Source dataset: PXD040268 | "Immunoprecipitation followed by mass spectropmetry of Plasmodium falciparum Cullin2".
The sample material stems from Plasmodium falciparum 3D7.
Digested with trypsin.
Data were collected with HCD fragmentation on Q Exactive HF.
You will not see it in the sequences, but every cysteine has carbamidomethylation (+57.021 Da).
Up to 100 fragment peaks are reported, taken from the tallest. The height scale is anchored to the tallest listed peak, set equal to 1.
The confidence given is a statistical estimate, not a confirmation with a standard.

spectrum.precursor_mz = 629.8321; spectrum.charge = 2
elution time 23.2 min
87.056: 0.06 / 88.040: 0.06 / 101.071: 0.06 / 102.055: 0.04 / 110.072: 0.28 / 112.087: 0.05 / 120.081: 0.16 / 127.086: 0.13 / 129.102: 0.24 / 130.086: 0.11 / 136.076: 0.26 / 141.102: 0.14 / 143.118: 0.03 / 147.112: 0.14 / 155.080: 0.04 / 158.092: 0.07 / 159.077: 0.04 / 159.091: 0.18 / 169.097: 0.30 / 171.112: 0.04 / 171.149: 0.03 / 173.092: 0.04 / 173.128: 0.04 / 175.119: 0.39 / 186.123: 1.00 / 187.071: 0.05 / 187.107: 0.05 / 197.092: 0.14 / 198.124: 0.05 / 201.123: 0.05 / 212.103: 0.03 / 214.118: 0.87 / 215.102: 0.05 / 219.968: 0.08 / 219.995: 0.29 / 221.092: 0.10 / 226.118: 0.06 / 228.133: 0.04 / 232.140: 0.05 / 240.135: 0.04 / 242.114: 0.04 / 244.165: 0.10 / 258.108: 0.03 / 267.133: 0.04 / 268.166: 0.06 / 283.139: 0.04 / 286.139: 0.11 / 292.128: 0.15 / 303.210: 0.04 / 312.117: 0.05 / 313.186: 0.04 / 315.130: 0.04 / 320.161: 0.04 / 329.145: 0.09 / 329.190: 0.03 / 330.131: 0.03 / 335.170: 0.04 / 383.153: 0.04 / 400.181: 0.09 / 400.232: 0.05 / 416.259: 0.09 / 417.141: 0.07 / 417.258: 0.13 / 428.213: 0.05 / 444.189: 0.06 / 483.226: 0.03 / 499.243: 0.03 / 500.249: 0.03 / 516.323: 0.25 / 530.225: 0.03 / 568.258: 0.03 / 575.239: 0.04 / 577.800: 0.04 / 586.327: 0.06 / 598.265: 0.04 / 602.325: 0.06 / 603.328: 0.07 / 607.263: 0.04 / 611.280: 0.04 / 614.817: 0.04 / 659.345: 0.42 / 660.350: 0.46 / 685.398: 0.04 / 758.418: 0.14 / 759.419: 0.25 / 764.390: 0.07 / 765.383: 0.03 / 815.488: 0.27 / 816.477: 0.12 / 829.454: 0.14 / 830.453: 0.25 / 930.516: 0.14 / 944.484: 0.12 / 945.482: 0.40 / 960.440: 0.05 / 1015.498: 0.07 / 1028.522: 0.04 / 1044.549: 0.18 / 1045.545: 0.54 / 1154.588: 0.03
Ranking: {"NVDDWIVNKR": "99%"}
Modified residues: none; Elemental formula: C55H87N17O17; Calculated monoisotopic mass: 1257.6466 Da; Error: +2.4 ppm; Matched intensity: 38%; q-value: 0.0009; Taxon: Plasmodium falciparum
Peak annotations: 87.056 is a1 | 88.040 is imm D | 112.087 is imm R-NH3 | 158.092 is y1-NH3 | 159.091 is imm W | 175.119 is y1 | 186.123 is a2 | 197.092 is b2-NH3 | 214.118 is b2 | 303.210 is y2 | 312.117 is b3-NH3 | 329.145 is b3 | 330.131 is int. VDD | 400.232 is y3-NH3 | 417.141 is int. DDW | 417.258 is y3 | 516.323 is y4 | 530.225 is int. DDWI | 815.488 is y6 | 930.516 is y7 | 1028.522 is y8-NH3 | 1045.545 is y8